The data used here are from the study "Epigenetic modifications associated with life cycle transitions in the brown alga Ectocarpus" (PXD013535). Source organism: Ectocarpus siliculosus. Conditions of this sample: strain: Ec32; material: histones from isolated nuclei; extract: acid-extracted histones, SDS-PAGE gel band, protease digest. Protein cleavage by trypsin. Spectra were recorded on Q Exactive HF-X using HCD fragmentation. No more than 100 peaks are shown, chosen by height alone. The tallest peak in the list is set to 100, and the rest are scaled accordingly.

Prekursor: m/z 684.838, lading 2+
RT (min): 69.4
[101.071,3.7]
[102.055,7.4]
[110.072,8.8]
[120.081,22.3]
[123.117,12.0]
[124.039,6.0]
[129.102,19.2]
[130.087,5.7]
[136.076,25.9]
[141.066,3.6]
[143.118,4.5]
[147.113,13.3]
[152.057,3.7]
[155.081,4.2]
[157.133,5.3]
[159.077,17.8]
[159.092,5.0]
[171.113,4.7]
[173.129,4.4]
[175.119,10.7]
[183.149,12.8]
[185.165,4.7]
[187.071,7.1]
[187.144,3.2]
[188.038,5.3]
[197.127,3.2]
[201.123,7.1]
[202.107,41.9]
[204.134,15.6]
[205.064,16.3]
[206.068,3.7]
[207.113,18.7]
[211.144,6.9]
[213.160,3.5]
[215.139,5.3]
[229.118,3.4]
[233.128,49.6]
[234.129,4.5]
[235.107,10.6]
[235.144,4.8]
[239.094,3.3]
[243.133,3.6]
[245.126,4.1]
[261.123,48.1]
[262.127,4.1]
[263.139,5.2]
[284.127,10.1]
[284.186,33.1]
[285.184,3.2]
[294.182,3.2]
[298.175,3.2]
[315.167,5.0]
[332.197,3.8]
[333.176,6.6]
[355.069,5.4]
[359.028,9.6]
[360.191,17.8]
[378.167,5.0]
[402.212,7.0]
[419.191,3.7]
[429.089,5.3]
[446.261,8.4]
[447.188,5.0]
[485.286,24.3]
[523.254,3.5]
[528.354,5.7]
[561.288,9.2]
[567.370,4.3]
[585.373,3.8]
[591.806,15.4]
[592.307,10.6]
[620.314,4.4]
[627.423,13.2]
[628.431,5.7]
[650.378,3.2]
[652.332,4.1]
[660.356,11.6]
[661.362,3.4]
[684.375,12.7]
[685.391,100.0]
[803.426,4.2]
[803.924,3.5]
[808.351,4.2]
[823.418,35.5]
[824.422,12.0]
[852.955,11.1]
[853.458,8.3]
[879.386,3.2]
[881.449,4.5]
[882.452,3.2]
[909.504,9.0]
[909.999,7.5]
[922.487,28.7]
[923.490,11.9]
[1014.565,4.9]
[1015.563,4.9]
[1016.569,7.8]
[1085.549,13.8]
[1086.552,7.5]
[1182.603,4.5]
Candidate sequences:
1) DAPYVYVDLEGK (99%)
Bonds covered: 10 of 11
Source protein: LL-diaminopimelate aminotransferase diaminopimelate aminotransferase (DAPAT, D7FJC6)
Location: 403-414
Neutral mass: 1367.661 Da
Residues the ladder does not order: D1-A2
Identified fragments: 147.113 y1, 204.134 y2, 333.176 y3, 446.261 y4, 561.288 y5, 660.356 y6, 823.418 y7, 922.487 y8, 1085.549 y9, 1182.603 y10, 591.806 y10²⁺, 187.071 b2, 284.127 b3, 447.188 b4, 129.102 y1-H2O, 130.087 y1-NH3, 315.167 y3-H2O, 159.077 a2, 419.191 a4, 360.191 int PYV, 378.167 int YVD, 523.254 int PYVY, 102.055 Imm-E, 136.076 Imm-Y, 592.307 y10²⁺ isotope, 661.362 y6 isotope, 824.422 y7 isotope, 923.490 y8 isotope, 1086.552 y9 isotope